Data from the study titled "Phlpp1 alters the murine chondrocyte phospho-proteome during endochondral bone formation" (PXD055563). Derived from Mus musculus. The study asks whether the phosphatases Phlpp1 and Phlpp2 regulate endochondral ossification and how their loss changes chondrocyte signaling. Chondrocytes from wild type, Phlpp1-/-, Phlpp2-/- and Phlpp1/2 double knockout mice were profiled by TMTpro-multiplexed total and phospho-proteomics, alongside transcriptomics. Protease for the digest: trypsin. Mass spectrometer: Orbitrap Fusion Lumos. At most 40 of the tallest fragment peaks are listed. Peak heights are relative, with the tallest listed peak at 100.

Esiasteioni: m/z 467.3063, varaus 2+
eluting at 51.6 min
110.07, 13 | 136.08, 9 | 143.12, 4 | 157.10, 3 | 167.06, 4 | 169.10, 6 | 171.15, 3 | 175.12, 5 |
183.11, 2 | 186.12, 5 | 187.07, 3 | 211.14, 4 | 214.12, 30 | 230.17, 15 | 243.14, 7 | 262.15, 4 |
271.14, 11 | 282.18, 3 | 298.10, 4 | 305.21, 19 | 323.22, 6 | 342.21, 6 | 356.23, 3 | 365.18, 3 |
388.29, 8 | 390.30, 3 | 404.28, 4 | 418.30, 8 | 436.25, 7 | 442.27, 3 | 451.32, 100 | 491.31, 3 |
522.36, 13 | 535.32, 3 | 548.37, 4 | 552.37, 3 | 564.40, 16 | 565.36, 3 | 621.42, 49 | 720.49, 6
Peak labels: y1 (451.32), y2 (564.40), y3 (621.42), y4 (720.49), b3 (214.12), a3 (186.12), internal GV (157.10), tag ion (305.21)
Candidate: GGVVGIK[TMTpro]
Assignment confidence: probable
Modified residues: a TMTpro tag on K7
Molecular formula: C36[13C]7H77N9[15N]2O11
Precursor error: +0.1 ppm
Intensity explained: 57%
Bonds covered: 4 of 6
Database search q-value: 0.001
Observed mass: 932.598 Da